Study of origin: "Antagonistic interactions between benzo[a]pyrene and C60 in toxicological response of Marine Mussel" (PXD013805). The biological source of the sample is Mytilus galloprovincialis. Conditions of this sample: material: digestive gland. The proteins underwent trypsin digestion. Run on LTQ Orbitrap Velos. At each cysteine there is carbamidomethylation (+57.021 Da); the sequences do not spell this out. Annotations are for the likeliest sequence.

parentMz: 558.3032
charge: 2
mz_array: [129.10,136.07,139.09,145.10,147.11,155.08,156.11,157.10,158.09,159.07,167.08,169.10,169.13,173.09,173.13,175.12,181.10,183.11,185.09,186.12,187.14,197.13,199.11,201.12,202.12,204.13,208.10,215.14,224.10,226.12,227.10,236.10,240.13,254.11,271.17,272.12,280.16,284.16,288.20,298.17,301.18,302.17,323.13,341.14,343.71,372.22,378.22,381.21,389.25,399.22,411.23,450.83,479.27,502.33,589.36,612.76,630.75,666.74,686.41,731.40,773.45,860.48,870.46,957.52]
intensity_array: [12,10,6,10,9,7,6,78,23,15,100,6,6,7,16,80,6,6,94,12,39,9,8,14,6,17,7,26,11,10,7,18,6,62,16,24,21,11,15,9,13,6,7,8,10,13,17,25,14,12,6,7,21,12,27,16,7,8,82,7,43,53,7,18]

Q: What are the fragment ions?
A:
- y1-NH3, 158.09
- b2, 159.07
- y1, 175.12
- internal SPS-H2O, 254.11
- y2-NH3, 271.17
- internal SPS, 272.12
- internal PSL-H2O, 280.16
- internal SLT-H2O, 284.16
- y2, 288.20
- internal PSL, 298.17
- internal SLT, 302.17
- y6^2+, 343.71
- y3-NH3, 372.22
- y7-H2O^2+, 378.22
- y3, 389.25
- internal PSLT, 399.22
- y9^2+, 479.27
- y4, 502.33
- y5, 589.36
- y6, 686.41
- y7, 773.45
- y8, 860.48
- y9, 957.52

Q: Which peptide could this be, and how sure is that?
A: ASPSSPSLTIR (near certain)

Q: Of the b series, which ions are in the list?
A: b2.

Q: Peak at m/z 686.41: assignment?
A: The ion y6 accounts for m/z 686.41: the last 6 residues (PSLTIR), charge 1+.